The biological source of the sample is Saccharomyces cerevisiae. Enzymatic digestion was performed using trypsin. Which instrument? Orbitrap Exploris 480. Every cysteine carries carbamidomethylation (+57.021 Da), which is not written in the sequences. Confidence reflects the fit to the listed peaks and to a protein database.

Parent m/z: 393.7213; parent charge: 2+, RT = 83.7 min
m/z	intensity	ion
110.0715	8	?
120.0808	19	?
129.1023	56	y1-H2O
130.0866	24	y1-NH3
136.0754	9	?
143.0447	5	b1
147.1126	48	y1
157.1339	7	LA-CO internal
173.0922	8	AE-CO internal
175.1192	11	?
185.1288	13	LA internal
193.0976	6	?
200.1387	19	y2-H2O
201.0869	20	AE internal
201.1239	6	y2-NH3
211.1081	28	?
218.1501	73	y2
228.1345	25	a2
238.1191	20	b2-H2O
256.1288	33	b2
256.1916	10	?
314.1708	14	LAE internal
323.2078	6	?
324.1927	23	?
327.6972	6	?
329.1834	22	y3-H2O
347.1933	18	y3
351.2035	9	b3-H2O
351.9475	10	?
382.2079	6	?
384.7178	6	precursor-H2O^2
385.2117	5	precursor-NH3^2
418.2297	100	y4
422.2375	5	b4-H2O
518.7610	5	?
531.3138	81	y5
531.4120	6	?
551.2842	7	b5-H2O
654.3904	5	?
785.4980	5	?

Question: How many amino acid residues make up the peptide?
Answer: Length: 7 residues.

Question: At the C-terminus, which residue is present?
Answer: Lysine, written K.

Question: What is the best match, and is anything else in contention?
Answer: (+27.99)-NLLAEAK
Match confidence: high, 85%
Competing matches: none close

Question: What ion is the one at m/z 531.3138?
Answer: At m/z 531.3138: y5, corresponding to the last 5 residues (LAEAK), charge 1+.

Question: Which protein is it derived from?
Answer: ATP synthase subunit delta, mitochondrial (ATP16, Q12165), residues 125 to 131; number of other genes with the same peptide: 2.